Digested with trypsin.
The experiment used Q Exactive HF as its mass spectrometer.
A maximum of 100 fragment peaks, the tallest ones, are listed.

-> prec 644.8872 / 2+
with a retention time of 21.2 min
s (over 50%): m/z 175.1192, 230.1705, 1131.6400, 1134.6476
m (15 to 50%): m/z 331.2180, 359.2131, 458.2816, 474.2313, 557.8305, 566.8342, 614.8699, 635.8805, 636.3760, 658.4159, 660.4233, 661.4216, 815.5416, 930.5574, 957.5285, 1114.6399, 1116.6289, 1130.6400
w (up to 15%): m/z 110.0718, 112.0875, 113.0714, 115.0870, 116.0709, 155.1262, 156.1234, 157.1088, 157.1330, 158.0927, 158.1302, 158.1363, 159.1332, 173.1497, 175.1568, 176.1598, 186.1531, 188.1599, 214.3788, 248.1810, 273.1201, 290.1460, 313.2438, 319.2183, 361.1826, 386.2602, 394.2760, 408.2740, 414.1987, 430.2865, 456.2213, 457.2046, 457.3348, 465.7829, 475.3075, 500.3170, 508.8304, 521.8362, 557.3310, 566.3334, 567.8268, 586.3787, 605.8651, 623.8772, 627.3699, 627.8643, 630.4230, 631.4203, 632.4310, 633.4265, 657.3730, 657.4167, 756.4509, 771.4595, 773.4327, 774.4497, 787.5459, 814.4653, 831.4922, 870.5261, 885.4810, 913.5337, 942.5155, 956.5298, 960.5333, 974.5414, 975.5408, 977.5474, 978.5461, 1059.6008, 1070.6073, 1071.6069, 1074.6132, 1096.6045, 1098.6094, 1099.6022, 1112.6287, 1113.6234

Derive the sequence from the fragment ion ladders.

The precursor sits at m/z 644.8872 with charge 2+, so the neutral mass is 1287.760 Da.

Beginning at water plus a proton (19.018), read the y ions from the C-terminus:
y1 175.1192: +156.1014 = R
y2 290.1460: +115.0268 = D
y4 474.2313: +184.0853 = a mass that would fit P + S
y5 831.4922: +357.2609 = K(+229.16)
y6 930.5574: +99.0652 = V
MH+ minus the last y ion: 358.21 = E with the terminal +229.16

b ions in order from the N-terminus, measured from a proton (1.007):
b1 359.2131: +358.2058 = E with the terminal +229.16
b2 458.2816: +99.0685 = V
b3 815.5416: +357.2600 = K(+229.16)

That gives [TMT6plex]-EVK[TMT6plex][184.0853 Da]DR; these steps do not settle the rest.

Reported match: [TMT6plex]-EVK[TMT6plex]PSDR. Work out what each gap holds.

PS weighs 184.085, for the gap of 184.0853.
Whole peptide: calculated 1287.755 Da, measured 1287.760.

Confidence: 98%
Ion assignments: 112.0875 imm. R-NH3; 157.1088 y1-H2O; 158.0927 y1-NH3; 175.1192 y1; 230.1705 intact tag; 273.1201 y2-NH3; 290.1460 y2; 331.2180 a1; 359.2131 b1; 430.2865 a2; 456.2213 y4-H2O; 457.2046 y4-NH3; 458.2816 b2; 465.7829 y6++; 474.2313 y4; 500.3170 b5++; 557.8305 b6++; 635.8805 p-H2O++; 636.3760 p-NH3++; 657.3730 internal K[TMT6plex]PSD; 787.5459 a3; 814.4653 y5-NH3; 815.5416 b3; 831.4922 y5; 913.5337 y6-NH3; 930.5574 y6